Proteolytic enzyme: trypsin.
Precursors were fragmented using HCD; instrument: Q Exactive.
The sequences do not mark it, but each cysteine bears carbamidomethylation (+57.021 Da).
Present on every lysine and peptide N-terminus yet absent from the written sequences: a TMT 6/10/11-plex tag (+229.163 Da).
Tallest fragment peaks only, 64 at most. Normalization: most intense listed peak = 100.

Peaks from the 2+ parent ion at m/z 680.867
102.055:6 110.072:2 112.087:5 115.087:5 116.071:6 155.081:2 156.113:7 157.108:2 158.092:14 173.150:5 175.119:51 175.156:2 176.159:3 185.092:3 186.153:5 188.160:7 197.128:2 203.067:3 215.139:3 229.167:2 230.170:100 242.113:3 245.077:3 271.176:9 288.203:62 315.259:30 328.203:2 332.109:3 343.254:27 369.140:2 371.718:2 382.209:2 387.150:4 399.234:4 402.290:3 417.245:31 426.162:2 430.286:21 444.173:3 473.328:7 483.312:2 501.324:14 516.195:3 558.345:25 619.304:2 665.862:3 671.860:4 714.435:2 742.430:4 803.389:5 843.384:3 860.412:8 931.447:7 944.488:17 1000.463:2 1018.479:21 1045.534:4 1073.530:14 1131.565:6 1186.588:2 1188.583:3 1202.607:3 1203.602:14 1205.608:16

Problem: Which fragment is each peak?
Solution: 175.12 -> y1 | 288.20 -> y2 | 417.25 -> y3 | 619.30 -> y5 | 803.39 -> y7 | 860.41 -> y8 | 931.45 -> y9 | 1018.48 -> y10 | 343.25 -> b1 | 430.29 -> b2 | 501.32 -> b3 | 558.35 -> b4 | 742.43 -> b6 | 944.49 -> b8 | 1073.53 -> b9 | 157.11 -> y1-H2O | 158.09 -> y1-NH3 | 271.18 -> y2-NH3 | 399.23 -> y3-H2O | 843.38 -> y8-NH3 | 1000.46 -> y10-H2O | 483.31 -> b3-H2O | 315.26 -> a1 | 402.29 -> a2 | 473.33 -> a3 | 714.44 -> a6 | 1045.53 -> a9 | 671.86 -> parent-H2O(2+) | 155.08 -> int GP | 185.09 -> int PS | 203.07 -> int SD | 242.11 -> int GPS | 245.08 -> int DE | 332.11 -> int SDE | 387.15 -> int PSSD | 516.20 -> int PSSDE | 102.06 -> E immonium | 112.09 -> R-NH3 immonium | 230.17 -> tag ion

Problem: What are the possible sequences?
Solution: ISAGPSSDEIR
Confidence: 99%
Not ruled out: none close

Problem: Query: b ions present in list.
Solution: b1, b2, b3, b4, b6, b8 and b9.

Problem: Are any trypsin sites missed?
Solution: It has none.